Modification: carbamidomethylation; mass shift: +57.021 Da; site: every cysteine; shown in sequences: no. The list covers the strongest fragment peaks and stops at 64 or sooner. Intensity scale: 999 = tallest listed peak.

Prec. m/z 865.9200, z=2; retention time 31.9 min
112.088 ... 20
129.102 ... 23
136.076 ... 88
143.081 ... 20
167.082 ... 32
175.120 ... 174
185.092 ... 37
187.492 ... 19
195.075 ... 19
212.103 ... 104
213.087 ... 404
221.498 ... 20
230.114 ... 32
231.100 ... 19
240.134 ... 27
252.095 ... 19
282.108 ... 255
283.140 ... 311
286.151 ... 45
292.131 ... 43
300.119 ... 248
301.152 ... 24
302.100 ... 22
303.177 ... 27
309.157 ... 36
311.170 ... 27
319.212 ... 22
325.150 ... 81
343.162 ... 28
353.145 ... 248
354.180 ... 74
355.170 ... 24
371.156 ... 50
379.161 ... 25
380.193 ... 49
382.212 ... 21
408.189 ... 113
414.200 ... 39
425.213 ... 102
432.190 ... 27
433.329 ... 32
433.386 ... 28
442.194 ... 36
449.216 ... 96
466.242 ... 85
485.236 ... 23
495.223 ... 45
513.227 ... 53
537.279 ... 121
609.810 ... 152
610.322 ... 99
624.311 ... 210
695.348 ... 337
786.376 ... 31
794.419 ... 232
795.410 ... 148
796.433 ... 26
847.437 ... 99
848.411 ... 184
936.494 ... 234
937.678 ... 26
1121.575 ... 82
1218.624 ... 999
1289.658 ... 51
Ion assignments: 175.120 is y1, 303.177 is y2, 466.242 is y3, 537.279 is y4, 624.311 is y5, 695.348 is y6, 794.419 is y7, 936.494 is y9, 1121.575 is y11, 1218.624 is y12, 609.810 is y12++, 1289.658 is y13, 143.081 is b2, 240.134 is b3, 442.194 is b5, 513.227 is b6, 286.151 is y2-NH3, 449.216 is y3-NH3, 847.437 is y8-H2O, 786.376 is y16-NH3++, 495.223 is b6-H2O, 414.200 is a5, 485.236 is a6, 185.092 is int. PD-CO, 212.103 is int. ASA-H2O, 213.087 is int. PD, 230.114 is int. ASA, 282.108 is int. PDS-H2O, 283.140 is int. PGQ, 292.131 is int. YQ, 300.119 is int. PDS, 354.180 is int. APGQ, 371.156 is int. APDS, 425.213 is int. PGQAA, 112.088 is imm R-NH3, 136.076 is imm Y
Sequence: AAPDSAPGQAAVASAYQR (0.90)
Modified residues: none; Chemical formula: C73H115N23O26; Error: -7.5 ppm; Matched intensity: 78%; Backbone bonds with an ion: 13 of 17; Organism: Homo sapiens; Precursor neutral mass: 1729.825 Da

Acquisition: The sample comes from Homo sapiens. The peptide ions were fragmented by HCD.